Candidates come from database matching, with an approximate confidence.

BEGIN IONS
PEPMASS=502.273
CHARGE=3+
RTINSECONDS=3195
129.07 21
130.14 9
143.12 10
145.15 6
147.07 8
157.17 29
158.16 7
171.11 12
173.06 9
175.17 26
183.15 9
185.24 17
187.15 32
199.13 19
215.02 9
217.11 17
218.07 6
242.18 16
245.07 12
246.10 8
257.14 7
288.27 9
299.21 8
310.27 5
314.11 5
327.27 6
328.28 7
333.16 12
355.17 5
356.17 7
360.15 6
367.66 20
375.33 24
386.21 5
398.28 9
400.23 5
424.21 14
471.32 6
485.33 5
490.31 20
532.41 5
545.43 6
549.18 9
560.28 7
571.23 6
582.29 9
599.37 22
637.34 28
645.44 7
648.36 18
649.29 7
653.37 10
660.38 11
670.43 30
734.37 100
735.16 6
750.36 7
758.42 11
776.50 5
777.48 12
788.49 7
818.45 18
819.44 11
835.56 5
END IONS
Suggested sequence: KAVVSNATPFDTVR
Estimated confidence: 99%
Modified residues: none
Intensity explained: 44%
Bonds covered: 10 of 13
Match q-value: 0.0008
Order taken from the database: K1-V3, T12-V13
Peaks accounted for: [(175.17, "y1"), (375.33, "y3"), (490.31, "y4"), (637.34, "y5"), (734.37, "y6"), (835.56, "y7"), (299.21, "b3"), (398.28, "b4"), (485.33, "b5"), (599.37, "b6"), (670.43, "b7"), (386.21, "b8^2"), (157.17, "y1-18"), (818.45, "y7-17"), (183.15, "b2-17"), (653.37, "y12^2 or b7-17"), (819.44, "y7-17 13C")]

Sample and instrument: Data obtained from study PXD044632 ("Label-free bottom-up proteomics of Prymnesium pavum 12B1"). Sample origin: Prymnesium parvum. Sample conditions: strain: 12B1; material: lyophilized cell pellet; extract: tryptic peptides (urea/SDS lysate). Digestion protease: trypsin. MS2 spectra: HCD, acquired on Orbitrap Fusion. The fragment scans are low resolution (about ±0.5 m/z).